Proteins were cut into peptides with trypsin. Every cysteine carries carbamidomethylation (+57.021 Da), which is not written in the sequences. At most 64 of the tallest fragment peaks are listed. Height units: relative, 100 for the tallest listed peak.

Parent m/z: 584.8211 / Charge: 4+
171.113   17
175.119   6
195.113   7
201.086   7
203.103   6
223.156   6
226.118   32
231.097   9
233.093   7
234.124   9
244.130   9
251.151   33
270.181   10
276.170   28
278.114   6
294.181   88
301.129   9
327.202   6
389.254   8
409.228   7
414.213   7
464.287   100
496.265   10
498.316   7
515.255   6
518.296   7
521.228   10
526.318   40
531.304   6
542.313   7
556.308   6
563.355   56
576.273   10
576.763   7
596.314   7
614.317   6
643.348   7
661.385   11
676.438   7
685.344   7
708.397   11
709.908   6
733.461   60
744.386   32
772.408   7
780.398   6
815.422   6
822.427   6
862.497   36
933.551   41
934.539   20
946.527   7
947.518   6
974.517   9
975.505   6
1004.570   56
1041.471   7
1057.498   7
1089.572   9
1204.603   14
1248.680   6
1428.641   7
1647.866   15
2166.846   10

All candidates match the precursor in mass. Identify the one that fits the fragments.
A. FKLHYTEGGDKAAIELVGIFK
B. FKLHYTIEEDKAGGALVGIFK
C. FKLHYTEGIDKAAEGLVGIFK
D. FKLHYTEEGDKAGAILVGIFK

Candidate C.

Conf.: 0.99
Peak labels:
internal-GI 171.113
internal-AE 201.086
internal-TE-CO 203.103
internal-LH-CO 223.156
internal-TE 231.097
internal-DK 244.130
internal-LH 251.151
internal-GLV 270.181
b2 276.170
y2 294.181
internal-HY 301.129
internal-GLVG 327.202
b3 389.254
internal-LHY 414.213
y4 464.287
a4 498.316
b4 526.318
y5 563.355
y6 676.438
y7 733.461
b6-H2O 772.408
y8 862.497
y9 933.551
y18(2+) 974.517
y10 1004.570
b9 1089.572
b10 1204.603
y16 1647.866